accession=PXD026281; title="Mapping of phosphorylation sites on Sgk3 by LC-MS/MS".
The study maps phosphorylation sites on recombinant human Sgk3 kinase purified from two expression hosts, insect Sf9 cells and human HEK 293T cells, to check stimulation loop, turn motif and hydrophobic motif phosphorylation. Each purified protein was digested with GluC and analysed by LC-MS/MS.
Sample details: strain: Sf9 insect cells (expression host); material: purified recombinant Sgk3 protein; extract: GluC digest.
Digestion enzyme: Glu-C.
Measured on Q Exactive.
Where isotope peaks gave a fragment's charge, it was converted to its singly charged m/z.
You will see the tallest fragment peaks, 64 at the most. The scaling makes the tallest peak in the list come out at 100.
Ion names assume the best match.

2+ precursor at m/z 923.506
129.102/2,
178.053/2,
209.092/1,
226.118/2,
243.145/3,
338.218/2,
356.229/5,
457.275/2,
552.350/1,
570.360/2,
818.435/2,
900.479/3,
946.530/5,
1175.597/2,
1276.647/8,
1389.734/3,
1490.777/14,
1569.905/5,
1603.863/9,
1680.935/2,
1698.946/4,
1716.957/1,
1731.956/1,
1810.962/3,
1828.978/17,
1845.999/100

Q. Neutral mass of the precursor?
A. 1844.997 Da, obtained as 2 × (m/z − 1.00728).

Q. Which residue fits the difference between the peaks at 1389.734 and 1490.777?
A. For a gap of 101.043, the match is threonine (T), with residue mass 101.048.

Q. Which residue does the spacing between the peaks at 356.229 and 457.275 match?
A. The spacing comes out at 101.046. That corresponds to threonine (T), residue mass 101.048.

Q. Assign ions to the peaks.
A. y7 818.435; y8 946.530; y10 1175.597; y11 1276.647; y12 1389.734; y13 1490.777; y14 1603.863; y15 1731.956; b2 243.145; b3 356.229; b4 457.275; b5 570.360; b8 900.479; b14 1569.905; b15 1698.946; b2-NH3 226.118; b3-H2O 338.218; b5-H2O 552.350; b15-H2O 1680.935; p 1845.999

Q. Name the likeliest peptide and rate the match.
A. NKITITNDKGRLSKEE (confidence 99%)